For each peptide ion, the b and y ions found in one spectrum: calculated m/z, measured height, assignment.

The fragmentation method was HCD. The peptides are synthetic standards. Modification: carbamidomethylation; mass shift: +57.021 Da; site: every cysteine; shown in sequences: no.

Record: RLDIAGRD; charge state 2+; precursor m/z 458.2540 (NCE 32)
134.045 13 y1
270.192 8 b2
347.167 5 y3
385.219 100 b3
391.735 48 b7++
418.204 17 y4
498.303 30 b4
531.289 98 y5
569.341 41 b5
626.362 39 b6
646.315 40 y6
759.400 36 y7

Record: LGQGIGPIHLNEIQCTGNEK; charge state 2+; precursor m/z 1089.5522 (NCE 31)
147.113 25 y1
171.113 14 b2
276.155 30 y2
299.171 32 b3
356.193 76 b4
390.198 35 y3
447.220 88 y4
469.277 22 b5
548.267 70 y5
708.298 100 y6
721.838 30 y12++
736.435 19 b8
826.907 28 y14++
836.357 52 y7
855.417 99 y15++
873.494 64 b9
911.959 14 y16++
940.470 47 y17++
949.441 42 y8
986.578 35 b10
1016.499 18 b19++
1033.010 20 y19++
1078.483 23 y9
1100.621 21 b11
1192.526 61 y10
1229.664 54 b12
1305.610 64 y11
1342.748 66 b13
1442.669 68 y12
1470.806 42 b14
1555.753 13 y13
1630.837 15 b15
1652.806 37 y14
1709.828 71 y15

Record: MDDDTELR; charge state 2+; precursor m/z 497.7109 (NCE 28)
175.119 6 y1
247.075 26 b2
288.203 12 y2
362.102 4 b3
417.246 6 y3
477.129 2 b4
518.293 20 y4
633.320 21 y5
748.347 69 y6
863.374 100 y7

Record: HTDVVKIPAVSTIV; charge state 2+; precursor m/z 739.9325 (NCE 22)
231.170 5 y2
239.114 8 b2
354.141 3 b3
419.250 4 y4
453.209 5 b4
530.811 9 b10++
552.278 10 b5
574.327 4 b11++
624.851 59 b12++
680.373 3 b6
681.393 100 b13++
686.408 18 y7
793.457 17 b7
927.587 3 y9
961.547 4 b9
1026.656 4 y10
1060.615 10 b10
1125.724 4 y11
1240.751 6 y12
1248.695 3 b12
1341.799 4 y13

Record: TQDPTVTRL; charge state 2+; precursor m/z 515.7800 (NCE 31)
230.114 23 b2
288.203 1 y2
343.713 9 y6++
345.140 14 b3
389.251 6 y3
488.319 4 y4
589.367 7 y5
686.420 100 y6
801.446 40 y7

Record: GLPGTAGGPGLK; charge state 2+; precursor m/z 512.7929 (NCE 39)
147.113 15 y1
171.113 5 b2
260.197 5 y2
268.166 3 b3
300.179 2 y7++
317.218 2 y3
325.187 3 b4
414.271 29 y4
427.740 46 y10++
471.293 16 y5
528.314 52 y6
554.293 2 b7
599.351 42 y7
611.315 4 b8
700.399 40 y8
708.367 3 b9
757.420 100 y9
854.473 25 y10

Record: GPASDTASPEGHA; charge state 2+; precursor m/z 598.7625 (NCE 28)
155.081 72 b2
226.119 77 b3
227.114 13 y2
284.135 17 y3
313.151 40 b4
413.178 5 y4
428.178 44 b5
510.231 84 y5
529.225 16 b6
554.239 22 b12++
570.252 38 y12++
597.263 90 y6
600.262 23 b7
668.300 59 y7
687.294 17 b8
769.348 70 y8
884.374 68 y9
913.390 4 b10
970.411 4 b11
971.406 100 y10
1042.444 53 y11

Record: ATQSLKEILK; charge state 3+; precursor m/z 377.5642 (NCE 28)
147.113 86 y1
173.092 16 b2
260.197 31 y2
373.281 13 y3
415.771 23 y7++
479.800 17 y8++
502.324 22 y4
530.324 100 y9++
630.419 21 y5
743.503 17 y6
830.535 59 y7

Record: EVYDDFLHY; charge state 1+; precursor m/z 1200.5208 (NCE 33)
229.118 9 b2
319.140 100 y2
392.182 2 b3
432.224 13 y3
579.293 7 y4
622.235 16 b5
694.320 6 y5
769.304 12 b6
809.346 4 y6
882.388 4 b7
972.410 4 y7
1019.447 8 b8